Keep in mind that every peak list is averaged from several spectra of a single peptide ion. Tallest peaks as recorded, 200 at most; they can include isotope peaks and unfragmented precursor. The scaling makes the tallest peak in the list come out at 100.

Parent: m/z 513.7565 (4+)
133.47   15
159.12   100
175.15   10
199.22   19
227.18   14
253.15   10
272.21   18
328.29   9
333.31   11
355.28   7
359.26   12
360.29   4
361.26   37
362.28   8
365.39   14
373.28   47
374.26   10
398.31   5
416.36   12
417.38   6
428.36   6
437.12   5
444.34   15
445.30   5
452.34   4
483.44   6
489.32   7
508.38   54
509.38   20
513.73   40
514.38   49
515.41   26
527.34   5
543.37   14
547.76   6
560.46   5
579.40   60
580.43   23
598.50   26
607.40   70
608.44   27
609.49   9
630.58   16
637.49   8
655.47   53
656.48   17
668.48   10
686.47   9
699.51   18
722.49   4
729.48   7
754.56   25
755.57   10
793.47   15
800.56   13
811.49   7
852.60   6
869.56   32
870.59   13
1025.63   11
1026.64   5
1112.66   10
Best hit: RGFM[+15.9949]VWM[+15.9949]SGVDVGPKPEK, probability 99%
Modifications: oxidation on M4 and oxidation on M7; Chemical formula: C91H142N24O26S2; Order not shown by the fragments: R1-F3, G9-V10, P14-K15, P16-K18
Fragment annotation:
immonium W: 159.12
y6²⁺: 328.29
a3: 333.31
y3-H2O: 355.28
b3: 361.26
b3 iso1: 362.28
y3: 373.28
y3 iso1: 374.26
y4-H2O: 483.44
b4: 508.38
b4 iso1: 509.38
a5: 579.40
y5: 598.50
b5: 607.40
b5 iso1: 608.44
y12²⁺: 630.58
y6-H2O: 637.49
y6: 655.47
y6 iso1: 656.48
b12²⁺: 699.51
y7: 754.56
y7 iso1: 755.57
b6: 793.47
y8-NH3: 852.60
y8: 869.56
y8 iso1: 870.59
y10: 1025.63
y10 iso1: 1026.64
y11: 1112.66

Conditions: The sample was obtained from Zea mays. Precursors were fragmented using HCD. MS2 resolution: low (0.5 m/z tolerance).